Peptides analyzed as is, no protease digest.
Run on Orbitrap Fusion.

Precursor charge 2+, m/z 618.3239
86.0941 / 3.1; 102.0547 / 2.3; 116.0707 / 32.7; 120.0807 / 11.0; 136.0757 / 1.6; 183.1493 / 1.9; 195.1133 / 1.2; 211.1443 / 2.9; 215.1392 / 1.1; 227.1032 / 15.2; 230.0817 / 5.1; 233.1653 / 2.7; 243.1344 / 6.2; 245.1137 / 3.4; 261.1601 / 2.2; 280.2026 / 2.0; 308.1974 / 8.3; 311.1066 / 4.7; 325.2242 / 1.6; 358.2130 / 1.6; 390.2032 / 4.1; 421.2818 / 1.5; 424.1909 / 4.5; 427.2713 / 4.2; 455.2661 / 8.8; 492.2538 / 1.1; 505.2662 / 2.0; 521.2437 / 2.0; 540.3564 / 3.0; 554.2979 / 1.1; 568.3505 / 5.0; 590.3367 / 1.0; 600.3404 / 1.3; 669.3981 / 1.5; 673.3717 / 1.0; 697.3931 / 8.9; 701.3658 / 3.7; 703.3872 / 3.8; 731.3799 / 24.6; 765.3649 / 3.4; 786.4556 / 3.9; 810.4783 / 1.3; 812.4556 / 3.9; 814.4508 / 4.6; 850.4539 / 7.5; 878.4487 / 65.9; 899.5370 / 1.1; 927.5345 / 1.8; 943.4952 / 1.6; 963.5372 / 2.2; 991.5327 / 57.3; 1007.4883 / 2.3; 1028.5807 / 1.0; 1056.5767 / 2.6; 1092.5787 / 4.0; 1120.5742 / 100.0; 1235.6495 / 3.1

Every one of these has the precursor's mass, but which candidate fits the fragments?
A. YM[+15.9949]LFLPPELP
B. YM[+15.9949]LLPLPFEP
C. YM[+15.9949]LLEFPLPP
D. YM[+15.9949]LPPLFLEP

D = YM[+15.9949]LPPLFLEP. The b and y ion matches total 7 for A, 7 for B, 5 for C and 11 for D.

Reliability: firm
Fragment assignments:
| m/z | ion |
|---|---|
| 116.0707 | y1 |
| 245.1137 | y2 |
| 505.2662 | y4 |
| 812.4556 | y7 |
| 311.1066 | b2 |
| 424.1909 | b3 |
| 521.2437 | b4 |
| 731.3799 | b6 |
| 878.4487 | b7 |
| 991.5327 | b8 |
| 1120.5742 | b9 |
| 227.1032 | y2-H2O |
| 600.3404 | y5-H2O |
| 697.3931 | y6-H2O |
| 554.2979 | b5-CH4SO |
| 814.4508 | b7-CH4SO |
| 927.5345 | b8-CH4SO |
| 1056.5767 | b9-CH4SO |
| 703.3872 | a6 |
| 850.4539 | a7 |
| 963.5372 | a8 |
| 1092.5787 | a9 |
| 183.1493 | internal-LP-CO |
| 195.1133 | internal-PP |
| 211.1443 | internal-LP |
| 215.1392 | internal-LE-CO |
| 233.1653 | internal-LF-CO |
| 243.1344 | internal-LE |
| 261.1601 | internal-LF |
| 308.1974 | internal-LPP |
| 358.2130 | internal-PLF |
| 390.2032 | internal-FLE |
| 421.2818 | internal-LPPL |
| 455.2661 | internal-PPLF |
| 568.3505 | internal-PPLFL |
| 102.0547 | immonium E |
| 120.0807 | immonium F |
| 136.0757 | immonium Y |